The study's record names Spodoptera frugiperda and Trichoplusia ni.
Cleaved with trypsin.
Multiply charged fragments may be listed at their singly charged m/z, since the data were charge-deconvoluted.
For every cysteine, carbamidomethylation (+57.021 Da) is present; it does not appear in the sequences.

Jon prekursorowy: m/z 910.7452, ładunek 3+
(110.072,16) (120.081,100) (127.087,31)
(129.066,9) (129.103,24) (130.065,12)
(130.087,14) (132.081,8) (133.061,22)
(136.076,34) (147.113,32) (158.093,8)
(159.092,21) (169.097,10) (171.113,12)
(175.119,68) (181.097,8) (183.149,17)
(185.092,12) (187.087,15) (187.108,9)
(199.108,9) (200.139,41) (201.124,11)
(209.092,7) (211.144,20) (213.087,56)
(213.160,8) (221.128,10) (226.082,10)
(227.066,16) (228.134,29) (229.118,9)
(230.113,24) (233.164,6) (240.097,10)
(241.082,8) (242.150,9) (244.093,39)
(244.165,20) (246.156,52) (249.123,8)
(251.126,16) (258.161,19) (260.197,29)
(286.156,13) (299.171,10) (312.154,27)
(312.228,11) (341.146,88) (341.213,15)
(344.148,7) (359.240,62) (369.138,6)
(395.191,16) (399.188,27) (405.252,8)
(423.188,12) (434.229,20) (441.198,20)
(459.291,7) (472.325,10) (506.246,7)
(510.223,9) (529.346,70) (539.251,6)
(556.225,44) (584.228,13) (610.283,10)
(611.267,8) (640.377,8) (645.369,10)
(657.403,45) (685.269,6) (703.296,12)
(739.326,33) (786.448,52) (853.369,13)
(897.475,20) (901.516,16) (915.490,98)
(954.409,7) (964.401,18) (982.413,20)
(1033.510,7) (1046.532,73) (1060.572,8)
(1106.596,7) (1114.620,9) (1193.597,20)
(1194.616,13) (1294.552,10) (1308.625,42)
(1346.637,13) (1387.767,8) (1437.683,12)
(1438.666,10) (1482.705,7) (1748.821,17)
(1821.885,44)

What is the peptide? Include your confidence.
DQPDQPTAEPDVEDFMEEQGLLAR (0.99)

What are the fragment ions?
y1 +R = 175.119 | y2 +A = 246.156 | y3 +L = 359.240 | y4 +L = 472.325 | y5 +G = 529.346 | y6 +Q = 657.403 | y7 +E = 786.448 | y8 +E = 915.490 | y9 +M = 1046.532 | y10 +F = 1193.597 | y11 +D = 1308.625 | y15 = 1748.821 | b2 +DQ = 244.093 | b3 +P = 341.146 | b5 +DQ = 584.228 | b8 +PTA = 853.369 | b9 +E = 982.413 | y1-NH3 = 158.093 | y6-NH3 = 640.377 | y8-H2O = 897.475 | b2-H2O = 226.082 | b2-NH3 = 227.066 | b9-H2O = 964.401 | int(GL) = 171.113 | int(PT-H2O) = 181.097 | int(PD-CO) = 185.092 | int(PT) = 199.108 | int(VE-CO) = 201.124 | int(PD) = 213.087 | int(VE) = 229.118 | int(QGL) = 299.171 | int(PDV) = 312.154 | int(DVE) = 344.148 | int(PTAE) = 399.188 | int(EPDV) = 441.198 | int(PDVED) = 556.225 | int(PDQPTA) = 610.283 | int(PTAEPD) = 611.267 | int(PDVEDF) = 703.296 | F immonium = 120.081

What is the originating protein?
Vacuolar protein sorting-associated protein 35 (LOC118277349, A0A9R0DG44, Spodoptera frugiperda), residues 497 to 520; number of other genes with the same peptide: 1.

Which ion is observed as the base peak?
For m/z 120.081, the assignment is F immonium: the immonium ion of phenylalanine.